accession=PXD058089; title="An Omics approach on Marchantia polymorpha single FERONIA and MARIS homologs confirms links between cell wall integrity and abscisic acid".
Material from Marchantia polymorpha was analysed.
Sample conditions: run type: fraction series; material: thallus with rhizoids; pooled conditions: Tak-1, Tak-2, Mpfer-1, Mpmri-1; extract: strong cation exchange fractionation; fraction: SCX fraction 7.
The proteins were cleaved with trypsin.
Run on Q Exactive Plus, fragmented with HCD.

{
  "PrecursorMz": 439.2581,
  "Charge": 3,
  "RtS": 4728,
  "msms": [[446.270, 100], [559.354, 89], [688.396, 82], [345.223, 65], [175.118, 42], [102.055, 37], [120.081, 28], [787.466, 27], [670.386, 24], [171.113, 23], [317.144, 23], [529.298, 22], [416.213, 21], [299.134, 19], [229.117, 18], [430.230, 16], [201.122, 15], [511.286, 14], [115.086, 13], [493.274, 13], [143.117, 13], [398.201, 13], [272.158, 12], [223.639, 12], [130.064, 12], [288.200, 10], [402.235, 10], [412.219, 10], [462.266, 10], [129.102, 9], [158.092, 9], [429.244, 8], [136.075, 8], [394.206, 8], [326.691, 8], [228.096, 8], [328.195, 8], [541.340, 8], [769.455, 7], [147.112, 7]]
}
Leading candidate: IGSTAVVELTGLR 99%
Chemical formula: C57H102N16O19 | Calculated monoisotopic mass: 1314.7507 Da | Precursor error: +1.3 ppm | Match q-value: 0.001 | Organism: Marchantia polymorpha
Peak identities: 102.055 -> imm E, 143.117 -> a2, 158.092 -> y1-NH3, 171.113 -> b2, 175.118 -> y1, 201.122 -> int. VE-CO, 223.639 -> y4^2, 229.117 -> int. VE, 272.158 -> int. TAV, 288.200 -> y2, 317.144 -> int. GSTA, 328.195 -> y3-NH3, 345.223 -> y3, 402.235 -> a5, 412.219 -> b5-H2O, 429.244 -> y4-NH3, 430.230 -> b5, 446.270 -> y4, 511.286 -> b6-H2O, 529.298 -> b6, 541.340 -> y5-H2O, 559.354 -> y5, 670.386 -> y6-H2O, 688.396 -> y6, 769.455 -> y7-H2O, 787.466 -> y7